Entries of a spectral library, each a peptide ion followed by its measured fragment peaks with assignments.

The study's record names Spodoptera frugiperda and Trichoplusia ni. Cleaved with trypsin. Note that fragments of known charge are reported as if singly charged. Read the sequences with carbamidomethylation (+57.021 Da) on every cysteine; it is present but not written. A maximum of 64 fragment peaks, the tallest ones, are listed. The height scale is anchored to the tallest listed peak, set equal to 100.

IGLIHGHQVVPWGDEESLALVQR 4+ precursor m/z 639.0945
MZ 173.129; y 5 / MZ 175.119; y 7; ion y1 / MZ 195.087; y 5; ion internal HG / MZ 218.150; y 6 / MZ 256.144; y 5; ion internal PW-CO / MZ 284.142; y 7; ion internal PW / MZ 286.146; y 6 / MZ 303.178; y 7; ion y2 / MZ 329.185; y 4 / MZ 341.155; y 7 /
MZ 347.192; y 4 / MZ 402.247; y 27; ion y3 / MZ 428.744; y 9; ion b8++ / MZ 429.252; y 4 / MZ 456.188; y 19; ion internal PWGD / MZ 460.277; y 6 / MZ 515.331; y 39; ion y4 / MZ 559.346; y 8 / MZ 585.231; y 8; ion internal PWGDE / MZ 586.368; y 72; ion y5 /
MZ 607.289; y 6 / MZ 674.372; y 16 / MZ 699.454; y 17; ion y6 / MZ 714.278; y 8; ion internal PWGDEE / MZ 726.372; y 12 / MZ 728.426; y 5; ion b7 / MZ 745.411; y 68 / MZ 783.292; y 10 / MZ 786.487; y 26; ion y7 / MZ 801.304; y 9 /
MZ 834.385; y 8 / MZ 834.876; y 4 / MZ 844.479; y 17 / MZ 856.889; y 7 / MZ 884.447; y 6; ion b16++ / MZ 884.937; y 5 / MZ 915.533; y 7; ion y8 / MZ 922.491; y 13 / MZ 927.551; y 11; ion a9 / MZ 955.551; y 37; ion b9 /
MZ 1026.624; y 6; ion a10 / MZ 1054.617; y 100; ion b10 / MZ 1054.627; y 14 / MZ 1059.568; y 4 / MZ 1082.520; y 19 / MZ 1151.673; y 5; ion b11 / MZ 1213.566; y 7 / MZ 1270.584; y 63 / MZ 1337.748; y 6; ion b12 / MZ 1394.772; y 8; ion b13 /
MZ 1468.686; y 8 / MZ 1496.682; y 49 / MZ 1509.802; y 21; ion b14 / MZ 1592.719; y 5 / MZ 1610.720; y 33 / MZ 1638.843; y 19; ion b15 / MZ 1650.753; y 4 / MZ 1666.759; y 7 / MZ 1693.758; y 51 / MZ 1711.766; y 16 /
MZ 1747.816; y 4 / MZ 1764.827; y 19 / MZ 1836.910; y 22; ion b17-H2O / MZ 1854.910; y 16; ion b17
ID confidence: 0.99